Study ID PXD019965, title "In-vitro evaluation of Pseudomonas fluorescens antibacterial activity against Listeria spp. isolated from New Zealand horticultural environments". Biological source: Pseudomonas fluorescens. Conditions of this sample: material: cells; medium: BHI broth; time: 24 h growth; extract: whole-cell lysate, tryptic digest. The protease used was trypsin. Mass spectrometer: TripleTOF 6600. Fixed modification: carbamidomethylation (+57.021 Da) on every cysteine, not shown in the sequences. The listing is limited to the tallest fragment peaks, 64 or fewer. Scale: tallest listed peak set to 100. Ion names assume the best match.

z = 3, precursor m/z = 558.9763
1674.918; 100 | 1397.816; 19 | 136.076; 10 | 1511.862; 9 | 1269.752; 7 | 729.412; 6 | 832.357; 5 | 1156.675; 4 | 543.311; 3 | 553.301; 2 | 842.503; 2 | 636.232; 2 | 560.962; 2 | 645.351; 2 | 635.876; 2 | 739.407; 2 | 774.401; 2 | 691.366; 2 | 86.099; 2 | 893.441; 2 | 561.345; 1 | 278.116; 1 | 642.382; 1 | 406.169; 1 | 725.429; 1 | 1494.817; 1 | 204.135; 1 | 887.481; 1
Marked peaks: 204.14 -> y2+, 645.35 -> y6+, 774.40 -> y7+, 887.48 -> y8+, 1156.68 -> y10+, 1269.75 -> y11+, 1397.82 -> y12+, 1511.86 -> y13+, 278.12 -> b2+, 406.17 -> b3+, 1494.82 -> y13-NH3+, 553.30 -> p-NH3+++, 1674.92 -> p+, 86.10 -> imm(L/I), 136.08 -> imm(Y)
Potential peptides:
- YNQLLRIEEQLAGK - 0.98
PTMs: none
Theoretical neutral mass: 1673.9101 Da
Precursor error: -1.8 ppm
Cleavages seen: 8 of 13
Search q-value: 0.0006
Source protein: Enolase (eno1, C3K6H6)
Position in protein: 405-418
Taxon: Pseudomonas fluorescens
Stretches of unproven order: L5-R6, E9-A12, G13-K14
Likely co-fragmented peptide: M[+15.9949]DFPEPVISVAVEPK, charge 3, m/z 558.62; its peaks: 543.31 -> y5+, 636.23 -> b5+, 642.38 -> y6+, 729.41 -> y7+, 832.36 -> b7+, 842.50 -> y8+